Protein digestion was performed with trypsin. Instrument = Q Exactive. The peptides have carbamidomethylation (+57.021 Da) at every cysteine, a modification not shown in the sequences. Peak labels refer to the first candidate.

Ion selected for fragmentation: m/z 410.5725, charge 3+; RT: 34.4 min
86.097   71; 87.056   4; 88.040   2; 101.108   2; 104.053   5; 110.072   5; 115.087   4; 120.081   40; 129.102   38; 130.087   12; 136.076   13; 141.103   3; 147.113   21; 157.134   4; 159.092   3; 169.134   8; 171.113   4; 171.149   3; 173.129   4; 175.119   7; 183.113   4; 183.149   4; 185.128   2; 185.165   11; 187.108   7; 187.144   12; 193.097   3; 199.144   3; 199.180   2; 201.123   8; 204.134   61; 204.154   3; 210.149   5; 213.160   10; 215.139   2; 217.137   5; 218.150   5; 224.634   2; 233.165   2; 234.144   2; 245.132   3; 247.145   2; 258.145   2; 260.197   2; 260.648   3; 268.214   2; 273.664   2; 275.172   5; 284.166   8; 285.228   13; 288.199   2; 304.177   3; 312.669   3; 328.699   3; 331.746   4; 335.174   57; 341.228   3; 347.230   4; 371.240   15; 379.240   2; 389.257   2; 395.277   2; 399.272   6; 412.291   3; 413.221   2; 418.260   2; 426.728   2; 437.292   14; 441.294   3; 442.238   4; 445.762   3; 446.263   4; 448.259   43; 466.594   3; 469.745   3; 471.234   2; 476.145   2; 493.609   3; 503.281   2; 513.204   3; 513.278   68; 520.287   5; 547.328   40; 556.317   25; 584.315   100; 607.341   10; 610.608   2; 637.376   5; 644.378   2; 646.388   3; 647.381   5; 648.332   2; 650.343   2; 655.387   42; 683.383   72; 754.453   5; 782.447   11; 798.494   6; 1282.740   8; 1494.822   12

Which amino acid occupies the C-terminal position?
K (lysine).

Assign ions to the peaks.
147.113 is y1+, 204.134 is y2+, 335.174 is y3+, 448.259 is y4+, 224.634 is y4++, 547.328 is y5+, 185.128 is b2+, 341.228 is b3+, 513.278 is b5+, 584.315 is b6+, 683.383 is b7+, 782.447 is b8+, 129.102 is y1-H2O+, 130.087 is y1-NH3+, 187.108 is y2-NH3+, 157.134 is a2+, 556.317 is a6+, 655.387 is a7+, 754.453 is a8+, 171.113 is int. AV, 171.149 is int. VV-CO, 185.165 is int. VL-CO, 199.144 is int. VV, 213.160 is int. VL, 217.137 is int. LM-CO, 245.132 is int. LM, 442.238 is int. LRGD, 86.097 is L/I immonium, 88.040 is D immonium, 101.108 is K immonium, 104.053 is M immonium

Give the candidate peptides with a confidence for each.
ALRGDAVVLMGK - high, 99%

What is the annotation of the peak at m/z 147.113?
The ion at m/z 147.113 is y1+, corresponding to the last residue (K), charge 1+.

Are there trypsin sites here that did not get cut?
Cleavage was missed after R3, for a total of 1.

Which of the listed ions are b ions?
b2, b3, b5, b6, b7 and b8.

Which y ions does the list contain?
y1, y2, y3, y4 and y5.